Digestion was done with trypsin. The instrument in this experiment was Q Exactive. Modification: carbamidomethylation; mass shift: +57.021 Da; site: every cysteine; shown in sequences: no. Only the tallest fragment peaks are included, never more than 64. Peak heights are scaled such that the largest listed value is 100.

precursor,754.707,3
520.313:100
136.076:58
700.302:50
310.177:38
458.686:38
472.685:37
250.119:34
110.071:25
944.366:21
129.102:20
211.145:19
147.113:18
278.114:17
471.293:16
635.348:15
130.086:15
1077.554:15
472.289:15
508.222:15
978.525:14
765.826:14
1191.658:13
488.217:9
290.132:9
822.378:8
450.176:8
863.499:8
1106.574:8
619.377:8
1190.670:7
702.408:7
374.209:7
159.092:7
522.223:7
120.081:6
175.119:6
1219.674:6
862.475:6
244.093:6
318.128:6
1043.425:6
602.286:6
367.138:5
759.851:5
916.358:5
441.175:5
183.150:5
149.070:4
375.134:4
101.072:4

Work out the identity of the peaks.
y1 147.11
y2 310.18
y4 520.31
y5 619.38
y7 863.50
y8 978.53
y9 1106.57
y10 1219.67
b2 278.11
b3 441.18
b7 944.37
b7^2 472.69
b8 1043.43
b8^2 522.22
b11^2 700.30
b12^2 765.83
b13^2 822.38
y1-H2O 129.10
y1-NH3 130.09
a2 250.12
internal PL-CO 183.15
internal PL 211.15
internal QD 244.09
internal HDN 367.14
internal PLY 374.21
internal QDM 375.13
internal IQDM 488.22
immonium Q 101.07
immonium H 110.07
immonium Y 136.08

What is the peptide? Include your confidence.
NYYHDNHVIQDMLVPLYK (confidence 99%)

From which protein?
Delta(24)-sterol reductase (SHCRBa_119_B13_F_300, A0A059Q183, Saccharum hybrid), residues 384 to 401.

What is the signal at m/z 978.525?
For m/z 978.525, the assignment is y8: the last 8 residues (DMLVPLYK), charge 1+.

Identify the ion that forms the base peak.
You are looking at y4 at m/z 520.313, which corresponds to the last 4 residues (PLYK), charge 1+.